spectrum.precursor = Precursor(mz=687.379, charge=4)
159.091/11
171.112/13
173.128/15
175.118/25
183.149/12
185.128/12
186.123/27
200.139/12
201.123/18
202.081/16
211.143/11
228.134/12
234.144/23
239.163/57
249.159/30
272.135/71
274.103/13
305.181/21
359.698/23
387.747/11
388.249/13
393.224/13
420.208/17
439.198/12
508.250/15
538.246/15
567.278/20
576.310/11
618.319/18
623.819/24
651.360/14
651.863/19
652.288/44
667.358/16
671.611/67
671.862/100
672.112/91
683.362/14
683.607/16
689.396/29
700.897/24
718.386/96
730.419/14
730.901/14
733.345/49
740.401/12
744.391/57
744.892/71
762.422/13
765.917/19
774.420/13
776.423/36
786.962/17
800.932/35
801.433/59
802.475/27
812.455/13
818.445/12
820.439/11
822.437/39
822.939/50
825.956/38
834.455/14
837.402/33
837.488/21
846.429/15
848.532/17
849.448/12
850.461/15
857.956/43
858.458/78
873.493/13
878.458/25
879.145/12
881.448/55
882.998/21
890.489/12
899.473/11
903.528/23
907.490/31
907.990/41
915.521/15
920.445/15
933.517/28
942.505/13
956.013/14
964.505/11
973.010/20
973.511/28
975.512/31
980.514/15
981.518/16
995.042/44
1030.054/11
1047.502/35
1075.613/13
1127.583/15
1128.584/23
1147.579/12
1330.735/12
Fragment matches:
y16++ isotope	858.458
y15++ isotope	822.939
y16++	857.956
y17++ isotope	907.990
y15++	822.437
y9+	975.512
y17++	907.490
a2+	249.159
b6+	689.396
b8+	933.517
b7+	802.475
y8+	878.458
y13++	700.897
y2+	234.144
y3+	305.181
y18++	973.010
y12++ isotope	651.863
y4+	420.208
y12++	651.360
y16-NH3++	849.448
y18-NH3++	964.505
b5+	576.310
Best candidate: LYGKNILMVANEVGRLPPTFLDASK (98%)
Chemical formula: C125H204N32O35S
Calculated mass: 2745.4888 Da
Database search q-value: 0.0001
Another precursor seems to contribute: RDPRIFTSC[Carbamidomethyl]LQLLVNSIDANNTAK, 4+, precursor 687.36. Ions: b2+ 272.135, y6+ 618.319, y7+ 733.345, y8+ 846.429, b8+ 973.511, y10+ 1047.502

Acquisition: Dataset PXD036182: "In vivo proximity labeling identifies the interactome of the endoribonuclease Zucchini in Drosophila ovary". Organism: Drosophila melanogaster. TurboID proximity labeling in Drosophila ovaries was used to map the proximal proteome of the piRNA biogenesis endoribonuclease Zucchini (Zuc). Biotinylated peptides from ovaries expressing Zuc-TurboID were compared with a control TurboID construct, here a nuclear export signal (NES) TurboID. Experimental condition: material: ovary; genotype: transgenic Zucchini-TurboID; treatment: bait: Zucchini-TurboID; extract: streptavidin-enriched biotinylated peptides. Proteolysis: trypsin. Fragment spectra were generated by HCD and measured on Orbitrap Eclipse.